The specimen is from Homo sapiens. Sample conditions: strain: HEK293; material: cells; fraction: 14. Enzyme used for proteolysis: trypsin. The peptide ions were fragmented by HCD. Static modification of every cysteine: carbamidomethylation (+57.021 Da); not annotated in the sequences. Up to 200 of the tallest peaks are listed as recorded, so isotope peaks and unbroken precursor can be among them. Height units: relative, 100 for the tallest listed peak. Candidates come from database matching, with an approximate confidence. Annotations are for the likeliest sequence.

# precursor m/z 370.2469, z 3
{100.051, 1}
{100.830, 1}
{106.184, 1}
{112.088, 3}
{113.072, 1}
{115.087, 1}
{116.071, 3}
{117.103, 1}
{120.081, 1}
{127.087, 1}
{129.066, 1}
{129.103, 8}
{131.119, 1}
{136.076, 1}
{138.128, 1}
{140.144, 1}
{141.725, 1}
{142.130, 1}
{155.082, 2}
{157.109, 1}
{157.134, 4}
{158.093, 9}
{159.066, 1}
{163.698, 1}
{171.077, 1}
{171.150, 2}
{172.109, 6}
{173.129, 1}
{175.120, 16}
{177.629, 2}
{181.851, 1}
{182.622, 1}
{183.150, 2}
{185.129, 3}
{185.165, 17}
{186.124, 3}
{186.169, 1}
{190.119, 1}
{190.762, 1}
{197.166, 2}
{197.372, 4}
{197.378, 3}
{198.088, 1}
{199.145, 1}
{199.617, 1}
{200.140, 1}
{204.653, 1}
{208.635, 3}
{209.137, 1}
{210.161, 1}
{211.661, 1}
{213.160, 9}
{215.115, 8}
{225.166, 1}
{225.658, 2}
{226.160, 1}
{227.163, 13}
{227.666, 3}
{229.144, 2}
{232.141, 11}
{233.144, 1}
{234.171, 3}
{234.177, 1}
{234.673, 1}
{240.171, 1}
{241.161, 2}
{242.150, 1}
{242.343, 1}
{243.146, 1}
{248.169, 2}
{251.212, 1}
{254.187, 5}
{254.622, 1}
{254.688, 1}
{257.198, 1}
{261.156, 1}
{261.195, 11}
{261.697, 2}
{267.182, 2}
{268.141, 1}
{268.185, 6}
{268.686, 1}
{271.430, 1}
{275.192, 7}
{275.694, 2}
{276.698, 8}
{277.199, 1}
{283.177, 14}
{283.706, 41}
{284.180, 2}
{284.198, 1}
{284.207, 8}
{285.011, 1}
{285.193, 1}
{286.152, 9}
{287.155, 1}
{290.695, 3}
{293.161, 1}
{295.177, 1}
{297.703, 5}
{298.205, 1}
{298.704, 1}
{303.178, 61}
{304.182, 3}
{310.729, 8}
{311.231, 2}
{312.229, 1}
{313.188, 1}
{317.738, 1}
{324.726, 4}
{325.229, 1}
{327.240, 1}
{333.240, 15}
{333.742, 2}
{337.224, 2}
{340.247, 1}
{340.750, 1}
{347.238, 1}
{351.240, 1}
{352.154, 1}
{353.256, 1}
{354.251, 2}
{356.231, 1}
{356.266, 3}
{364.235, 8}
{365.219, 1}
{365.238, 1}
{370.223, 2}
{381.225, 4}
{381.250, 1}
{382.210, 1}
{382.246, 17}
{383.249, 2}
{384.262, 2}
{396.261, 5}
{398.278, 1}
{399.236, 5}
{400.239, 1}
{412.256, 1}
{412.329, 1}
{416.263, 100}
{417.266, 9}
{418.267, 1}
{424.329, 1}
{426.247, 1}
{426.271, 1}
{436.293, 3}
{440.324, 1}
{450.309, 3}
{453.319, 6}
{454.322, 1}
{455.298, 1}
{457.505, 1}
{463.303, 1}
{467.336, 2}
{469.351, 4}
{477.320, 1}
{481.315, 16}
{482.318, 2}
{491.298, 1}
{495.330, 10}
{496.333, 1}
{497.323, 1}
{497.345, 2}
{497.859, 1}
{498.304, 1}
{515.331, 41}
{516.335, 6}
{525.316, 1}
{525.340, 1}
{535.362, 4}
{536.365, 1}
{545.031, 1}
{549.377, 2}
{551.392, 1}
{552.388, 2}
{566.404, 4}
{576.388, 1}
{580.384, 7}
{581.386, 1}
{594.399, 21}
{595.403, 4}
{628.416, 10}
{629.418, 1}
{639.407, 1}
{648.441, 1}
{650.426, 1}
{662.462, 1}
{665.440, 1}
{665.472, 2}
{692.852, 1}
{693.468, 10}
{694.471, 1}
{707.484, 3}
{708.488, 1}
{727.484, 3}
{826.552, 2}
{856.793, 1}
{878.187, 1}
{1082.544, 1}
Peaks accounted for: 175.120 y1 +R, 232.141 y2 +G, 303.178 y3 +A, 416.263 y4 +L, 208.635 y4^2, 515.331 y5 +V, 628.416 y6 +L, 727.484 y7 +V, 826.552 y8 +V, 155.082 b2 +PG, 283.177 b3 +K, 382.246 b4 +V, 481.315 b5 +V, 241.161 b5^2, 594.399 b6 +L, 297.703 b6^2, 693.468 b7 +V, 347.238 b7^2, 157.109 y1-H2O, 158.093 y1-NH3, 215.115 y2-NH3, 286.152 y3-NH3, 399.236 y4-NH3, 498.304 y5-NH3, 364.235 b4-H2O, 365.219 b4-NH3, 182.622 b4-H2O^2, 463.303 b5-H2O, 576.388 b6-H2O, 127.087 a2, 354.251 a4, 453.319 a5, 566.404 a6, 665.472 a7, 129.066 int(AG), 157.134 int(LA-CO), 171.150 int(VV-CO), 185.129 int(LA), 185.165 int(VL-CO), 186.124 int(GK), 199.145 int(VV), 213.160 int(VL), 242.150 int(LAG), 284.198 int(VLA), 285.193 int(GKV), 312.229 int(VVL), 327.240 int(KVV), 384.262 int(GKVV), 440.324 int(KVVL), 112.088 imm. R-NH3, 186.169 int(VL-CO) 13C, 209.137 y4^2 13C, 233.144 y2 13C, 284.180 b3 13C, 287.155 y3-NH3 13C, 298.205 b6^2 13C, 298.704 b6^2 13C2, 304.182 y3 13C, 365.238 b4-H2O 13C, 383.249 b4 13C, 400.239 y4-NH3 13C, 417.266 y4 13C, 418.267 y4 13C2, 454.322 a5 13C, 482.318 b5 13C, 516.335 y5 13C, 595.403 b6 13C, 629.418 y6 13C, 694.471 b7 13C
Proposed peptide: PGKVVLVLAGR - very strong, 99%
Chemical formula: C51H93N15O12
Cleavages seen: 9 of 10
Neutral mass: 1107.719 Da
Order not fixed by the main ion series: P1-G2